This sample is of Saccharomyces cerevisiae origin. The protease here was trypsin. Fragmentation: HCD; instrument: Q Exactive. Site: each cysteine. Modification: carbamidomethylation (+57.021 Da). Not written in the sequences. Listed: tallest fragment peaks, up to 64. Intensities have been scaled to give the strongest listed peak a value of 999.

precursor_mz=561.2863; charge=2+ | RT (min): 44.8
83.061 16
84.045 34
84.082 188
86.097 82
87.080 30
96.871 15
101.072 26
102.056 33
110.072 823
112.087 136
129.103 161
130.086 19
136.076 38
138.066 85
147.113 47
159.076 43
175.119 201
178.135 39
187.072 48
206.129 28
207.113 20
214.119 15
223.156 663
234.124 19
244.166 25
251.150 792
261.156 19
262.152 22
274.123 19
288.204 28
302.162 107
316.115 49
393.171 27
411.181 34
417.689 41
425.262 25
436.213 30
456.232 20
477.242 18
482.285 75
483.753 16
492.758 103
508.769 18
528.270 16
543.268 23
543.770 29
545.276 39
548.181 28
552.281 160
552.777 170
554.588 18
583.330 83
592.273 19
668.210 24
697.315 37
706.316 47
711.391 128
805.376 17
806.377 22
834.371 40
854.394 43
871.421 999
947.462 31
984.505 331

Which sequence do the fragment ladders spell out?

Precursor neutral mass is 1120.558 Da (m/z 561.2863, charge state 2+).

The y series goes from the C-terminus, and its starting value is water plus a proton (19.018):
y1 175.119: +156.101 = R
y2 288.204: +113.085 = L/I
y3 425.262: +137.058 = H
y4 482.285: +57.023 = G
y5 583.330: +101.045 = T
y6 711.391: +128.061 = Q
y7 871.421: +160.030 = C(+57.02)
y8 984.505: +113.084 = L/I
From the last y ion to the intact peptide (MH+): 137.06 = H

The b series goes from the N-terminus, and its starting value is a proton (1.007):
b2 251.150: +250.143 = a gap that could be H + L/I
b3 411.181: +160.031 = C(+57.02)
b ion 697.315: +286.134 = a stretch of undetermined residues
b ion 834.371: +137.056 = H
b ion 947.462: +113.091 = L/I
Last b ion to whole peptide (MH+, less water): 156.09 = R

So the match is HLCQTGHIR, and its mass works out to 1120.556 Da. Caveat: nothing in these steps tells L from I.

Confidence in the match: secure
Peak labels: 84.045 is Q-NH3 immonium, 86.097 is L/I immonium, 101.072 is Q immonium, 110.072 is H immonium, 112.087 is R-NH3 immonium, 159.076 is int. TG, 175.119 is y1, 223.156 is a2, 251.150 is b2, 274.123 is int. LC, 288.204 is y2, 393.171 is b3-H2O, 411.181 is b3, 417.689 is b7^2, 425.262 is y3, 436.213 is y7^2, 482.285 is y4, 483.753 is y8-H2O^2, 492.758 is y8^2, 552.281 is p-H2O^2, 552.777 is p-NH3^2, 583.330 is y5, 697.315 is b6, 711.391 is y6, 806.377 is a7, 834.371 is b7, 854.394 is y7-NH3, 871.421 is y7, 947.462 is b8, 984.505 is y8